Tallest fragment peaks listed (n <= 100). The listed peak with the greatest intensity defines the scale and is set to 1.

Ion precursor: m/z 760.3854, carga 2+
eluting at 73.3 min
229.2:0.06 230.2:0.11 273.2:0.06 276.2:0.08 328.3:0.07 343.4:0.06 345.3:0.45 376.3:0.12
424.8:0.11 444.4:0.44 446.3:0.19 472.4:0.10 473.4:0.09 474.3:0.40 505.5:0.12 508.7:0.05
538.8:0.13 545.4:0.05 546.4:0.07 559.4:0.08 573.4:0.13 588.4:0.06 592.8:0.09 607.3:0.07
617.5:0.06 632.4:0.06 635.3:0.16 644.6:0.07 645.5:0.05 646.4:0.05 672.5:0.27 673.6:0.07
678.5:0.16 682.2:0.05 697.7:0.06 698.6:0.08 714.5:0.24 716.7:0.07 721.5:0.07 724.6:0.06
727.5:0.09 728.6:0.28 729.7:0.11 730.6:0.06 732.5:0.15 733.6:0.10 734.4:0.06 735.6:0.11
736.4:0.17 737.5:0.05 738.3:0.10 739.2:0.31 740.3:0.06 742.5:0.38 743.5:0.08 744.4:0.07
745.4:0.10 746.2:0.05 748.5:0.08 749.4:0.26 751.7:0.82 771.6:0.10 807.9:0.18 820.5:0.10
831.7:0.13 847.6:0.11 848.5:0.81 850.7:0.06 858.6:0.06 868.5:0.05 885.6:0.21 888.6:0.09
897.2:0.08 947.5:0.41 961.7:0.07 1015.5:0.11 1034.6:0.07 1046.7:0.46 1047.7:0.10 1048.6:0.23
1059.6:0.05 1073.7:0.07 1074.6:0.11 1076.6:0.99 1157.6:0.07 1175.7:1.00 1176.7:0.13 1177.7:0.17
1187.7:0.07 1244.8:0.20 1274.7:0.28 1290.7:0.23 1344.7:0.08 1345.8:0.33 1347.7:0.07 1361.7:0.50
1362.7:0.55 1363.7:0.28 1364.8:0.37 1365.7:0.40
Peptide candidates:
- [TMT6plex]-DEC[Carbamidomethyl]N[Deamidated]VVEVVAR | 0.90
Theoretical neutral mass: 1518.7551 Da | Intensity explained: 48% | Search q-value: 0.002 | Residues whose order the peaks leave open: C3-N4
Fragment ions: y2-NH3 (229.2), y3-NH3 (328.3), y3 or b1 (345.3), y4 (444.4), a2 (446.3), b2 (474.3), y5 (573.4), y10++ (588.4), y6 (672.5), y6 13C (673.6), a4 (721.5), b4-NH3 (732.5), b4 (749.4), parent-H2O++ (751.7), y7 (771.6), a5 (820.5), b5 (848.5), y8-H2O (868.5), b6 (947.5), y9 (1046.7), y9 13C (1047.7), a7 (1048.6), b7-NH3 (1059.6), b7 (1076.6), y10 (1175.7), y10 13C (1176.7), b9 (1274.7), b10 (1345.8)

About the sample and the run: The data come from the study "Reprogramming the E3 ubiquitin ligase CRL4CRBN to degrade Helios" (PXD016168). This one is from Homo sapiens. The sample: run type: fraction series; strain: Jurkat; material: cells; health: T-cell acute lymphoblastic leukemia cell line; time: 4 hours; tmt channels: vehicle (DMSO) x3, ALV1 1 µM, ALV2 1 µM; fraction: 16. The proteins underwent trypsin digestion. Spectra from Orbitrap Fusion Lumos, fragmentation method CID. The fragment scans are low resolution (about ±0.5 m/z).